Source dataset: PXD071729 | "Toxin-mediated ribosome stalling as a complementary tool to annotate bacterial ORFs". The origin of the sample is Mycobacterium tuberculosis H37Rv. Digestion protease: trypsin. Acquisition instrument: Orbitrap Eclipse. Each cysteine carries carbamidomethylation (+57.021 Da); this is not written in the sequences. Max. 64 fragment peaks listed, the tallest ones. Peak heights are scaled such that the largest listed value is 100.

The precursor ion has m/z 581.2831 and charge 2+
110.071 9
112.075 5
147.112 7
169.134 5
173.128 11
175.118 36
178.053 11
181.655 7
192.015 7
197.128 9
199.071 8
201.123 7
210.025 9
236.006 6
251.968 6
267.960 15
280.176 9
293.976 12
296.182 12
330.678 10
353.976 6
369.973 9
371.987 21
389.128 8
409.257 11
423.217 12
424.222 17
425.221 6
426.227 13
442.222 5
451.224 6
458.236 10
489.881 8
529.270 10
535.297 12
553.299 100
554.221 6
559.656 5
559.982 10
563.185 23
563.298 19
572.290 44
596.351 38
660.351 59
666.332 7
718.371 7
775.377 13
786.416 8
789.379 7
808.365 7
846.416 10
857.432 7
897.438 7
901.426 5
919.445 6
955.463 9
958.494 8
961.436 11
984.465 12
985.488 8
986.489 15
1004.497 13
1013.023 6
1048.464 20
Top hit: ISDADPQM[Oxidation]LR, probability 99%
Mods: oxidation on M8
Calculated monoisotopic mass: 1160.5496 Da
Order not fixed by the main ion series: Q7-L9
Interpreted peaks: a2 173.13, y1 175.12, b2 201.12, y5²⁺ 330.68, int SDAD 389.13, y4 563.30, y5-CH4SO 596.35, y5 660.35, y6 775.38, y7 846.42, y8-CH4SO 897.44, y8 961.44, y9 1048.46